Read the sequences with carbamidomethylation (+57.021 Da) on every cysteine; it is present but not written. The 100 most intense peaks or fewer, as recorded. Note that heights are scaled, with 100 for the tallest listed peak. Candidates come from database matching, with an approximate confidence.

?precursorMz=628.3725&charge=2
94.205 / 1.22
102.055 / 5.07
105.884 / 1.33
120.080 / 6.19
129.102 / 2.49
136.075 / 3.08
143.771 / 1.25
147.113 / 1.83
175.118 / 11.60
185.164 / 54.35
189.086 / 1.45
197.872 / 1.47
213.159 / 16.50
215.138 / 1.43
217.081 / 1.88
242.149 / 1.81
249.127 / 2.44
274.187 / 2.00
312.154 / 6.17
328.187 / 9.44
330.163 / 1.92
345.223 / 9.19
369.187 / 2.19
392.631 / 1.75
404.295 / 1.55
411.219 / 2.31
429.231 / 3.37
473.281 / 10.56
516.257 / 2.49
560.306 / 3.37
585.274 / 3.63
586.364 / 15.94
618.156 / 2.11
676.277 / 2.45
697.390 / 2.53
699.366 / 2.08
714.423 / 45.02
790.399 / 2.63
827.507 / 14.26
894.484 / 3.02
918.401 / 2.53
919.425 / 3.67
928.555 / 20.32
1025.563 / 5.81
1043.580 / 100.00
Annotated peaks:
ion	m/z
y1	175.118
a2	185.164
internal DT-CO	189.086
b2	213.159
internal TL	215.138
internal DT	217.081
internal LQ	242.149
y2	274.187
internal IDT-H2O	312.154
b3	328.187
internal IDT	330.163
y3	345.223
b4-H2O	411.219
b4	429.231
y4	473.281
y5	586.364
y6-NH3	697.390
y6	714.423
y7	827.507
b8-NH3	894.484
y8	928.555
y9-H2O	1025.563
y9	1043.580
Sequence: VIDTLQLQAVR (0.99)
PTMs: none
Formula: C55H98N16O17
Theoretical neutral mass: 1254.7296 Da
Order not fixed by the main ion series: V1-I2

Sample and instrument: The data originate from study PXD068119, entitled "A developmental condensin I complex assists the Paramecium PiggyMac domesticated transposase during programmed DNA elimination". In terms of species, the sample is from Paramecium tetraurelia. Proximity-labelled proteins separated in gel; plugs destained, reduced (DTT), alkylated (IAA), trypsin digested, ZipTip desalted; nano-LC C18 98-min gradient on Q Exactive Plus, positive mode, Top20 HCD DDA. Enzymatic digestion was performed using trypsin.